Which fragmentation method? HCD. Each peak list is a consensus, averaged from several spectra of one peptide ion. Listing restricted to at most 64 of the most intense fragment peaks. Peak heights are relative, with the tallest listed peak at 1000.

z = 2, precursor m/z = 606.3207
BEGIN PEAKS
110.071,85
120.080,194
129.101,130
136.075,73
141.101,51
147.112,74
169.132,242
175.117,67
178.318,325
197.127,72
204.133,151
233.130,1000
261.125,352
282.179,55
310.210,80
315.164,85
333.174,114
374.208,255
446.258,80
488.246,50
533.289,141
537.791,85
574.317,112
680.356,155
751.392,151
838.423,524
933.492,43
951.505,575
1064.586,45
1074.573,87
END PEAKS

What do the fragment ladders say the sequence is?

For the precursor at m/z 606.3207 in charge state 2+, the neutral mass is 1210.627 Da.

Start at 19.018 (water plus a proton) and follow the y series from the C-terminus:
y1 147.112: +128.094 = K
y2 204.133: +57.021 = G
y3 333.174: +129.041 = E
y4 446.258: +113.084 = L/I
y5 533.289: +87.031 = S
y6 680.356: +147.067 = F
y7 751.392: +71.036 = A
y8 838.423: +87.031 = S
y9 951.505: +113.082 = L/I
y10 1064.586: +113.081 = L/I
Delta (MH+ - last y): 147.05 = M(+15.99)

b series, N-terminal residue first, counted from a proton (1.007):
b2 261.125: +260.118 = a gap that may be L/I + M(+15.99), or P + Y (this step gives no order)
b3 374.208: +113.083 = L/I

Matched peptide: M(ox)ILSAFSLEGK. Calculated mass: 1210.627 Da. These steps cannot tell L from I.

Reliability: 0.99
Interpreted peaks: 120.080 (immonium F), 129.101 (y1-18), 147.112 (y1), 197.127 (b2-64), 204.133 (y2), 233.130 (a2), 261.125 (b2), 310.210 (b3-64), 315.164 (y3-18), 333.174 (y3), 374.208 (b3), 446.258 (y4), 533.289 (y5), 574.317 (p-64(2+)), 680.356 (y6), 751.392 (y7), 838.423 (y8), 933.492 (y9-18), 951.505 (y9), 1064.586 (y10)